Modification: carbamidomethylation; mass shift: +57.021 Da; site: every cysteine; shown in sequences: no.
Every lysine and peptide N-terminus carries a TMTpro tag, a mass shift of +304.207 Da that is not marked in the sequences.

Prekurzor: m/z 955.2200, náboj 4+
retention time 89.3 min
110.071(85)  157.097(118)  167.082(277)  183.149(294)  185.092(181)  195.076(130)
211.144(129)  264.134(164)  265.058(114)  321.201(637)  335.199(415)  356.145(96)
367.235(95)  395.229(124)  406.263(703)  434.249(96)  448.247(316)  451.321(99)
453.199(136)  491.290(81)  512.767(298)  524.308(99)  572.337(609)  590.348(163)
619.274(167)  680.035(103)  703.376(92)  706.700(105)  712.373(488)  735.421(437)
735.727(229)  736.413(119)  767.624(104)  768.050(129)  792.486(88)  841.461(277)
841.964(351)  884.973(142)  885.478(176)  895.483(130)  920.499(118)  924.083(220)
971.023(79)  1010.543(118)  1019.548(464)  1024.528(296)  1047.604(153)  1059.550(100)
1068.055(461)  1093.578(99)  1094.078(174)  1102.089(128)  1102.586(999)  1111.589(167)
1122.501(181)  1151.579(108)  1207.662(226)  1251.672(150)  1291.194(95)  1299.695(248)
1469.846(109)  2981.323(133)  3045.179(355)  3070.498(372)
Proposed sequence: TPS(ph)PPEEPSPLPS(ph)PTASPN(deam)HTLAPASPAPVRPR, probability 90%
Modifications: phosphorylation on S3, phosphorylation on S13 and deamidation on N19; Calculated mass: 3816.8450 Da; Explained intensity: 56%; Bonds covered: 11 of 32
Peak identities: 110.07 is immonium H, 157.10 is internal PS-CO, 167.08 is internal PS-H2O, 183.15 is internal PL-CO, 185.09 is internal PS, 211.14 is internal PL, 265.06 is internal PS(ph), 356.15 is internal PEE, 395.23 is internal PSPL, 406.26 is b1, 453.20 is internal PPEE, 524.31 is y10++, 572.34 is b3-H3PO4, 680.04 is y20+++, 735.42 is y14++, 768.05 is y22+++, 792.49 is y7, 841.46 is y16++, 841.96 is y16++ M+1, 884.97 is y17++, 885.48 is y17++ M+1, 895.48 is b6-H3PO4, 920.50 is y18++, 971.02 is y19++, 1010.54 is y20-H2O++, 1019.55 is y20++, 1024.53 is b7-H3PO4, 1047.60 is y10, 1102.59 is y22-H3PO4++, 1122.50 is b7, 1151.58 is y22++, 1207.66 is y24-H3PO4++, 1299.70 is y26-H3PO4++, 1469.85 is y14

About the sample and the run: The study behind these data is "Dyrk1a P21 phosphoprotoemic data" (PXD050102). The analysed material came from Mus musculus. Sample details: material: whole brain; time: postnatal day 21; extract: phosphopeptide immunoaffinity enrichment. Protein cleavage by trypsin. The instrument in this experiment was Orbitrap Fusion; ions were fragmented by HCD.